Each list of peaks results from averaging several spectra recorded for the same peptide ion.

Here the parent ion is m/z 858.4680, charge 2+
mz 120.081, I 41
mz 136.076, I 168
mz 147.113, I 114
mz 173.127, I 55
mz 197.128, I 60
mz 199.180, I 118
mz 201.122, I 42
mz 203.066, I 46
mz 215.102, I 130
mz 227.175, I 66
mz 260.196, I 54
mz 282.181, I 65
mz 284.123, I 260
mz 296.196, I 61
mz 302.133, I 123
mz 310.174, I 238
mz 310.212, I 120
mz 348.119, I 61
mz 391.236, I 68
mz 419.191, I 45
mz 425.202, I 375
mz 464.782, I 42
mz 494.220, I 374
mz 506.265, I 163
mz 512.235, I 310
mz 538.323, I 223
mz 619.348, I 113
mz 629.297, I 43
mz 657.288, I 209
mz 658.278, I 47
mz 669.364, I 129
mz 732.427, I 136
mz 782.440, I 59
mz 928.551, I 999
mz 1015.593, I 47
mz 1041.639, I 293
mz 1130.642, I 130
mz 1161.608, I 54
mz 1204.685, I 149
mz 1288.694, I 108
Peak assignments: y1 147.113; y2 260.196; y3 391.236; y4 506.265; y5 619.348; y6 732.427; y8 928.551; y8 2+ 464.782; y9 1041.639; y10 1204.685; b3 310.174; b4 425.202; b5 512.235; b5-H2O 494.220; b6-H2O 657.288; a3 282.181; PV internal 197.128; IL-CO internal 199.180; DS internal 203.066; VD internal 215.102; IL internal 227.175; VDS-H2O internal 284.123; VDS internal 302.133; LPV internal 310.212; PVILD internal 538.323; PVILDM internal 669.364; imm. Y 136.076
Leading candidate: E[-18.0106]VVDSYLPVILDMIK
Match confidence: 99%
Modified residues: cyclisation to pyroglutamate on E1
Explained intensity: 87%
Bond coverage: 11 of 14
From protein: Prosaposin (Psap, Q61207)
Species: Mus musculus

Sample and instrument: Sample origin: Mus musculus. Fragmented using HCD.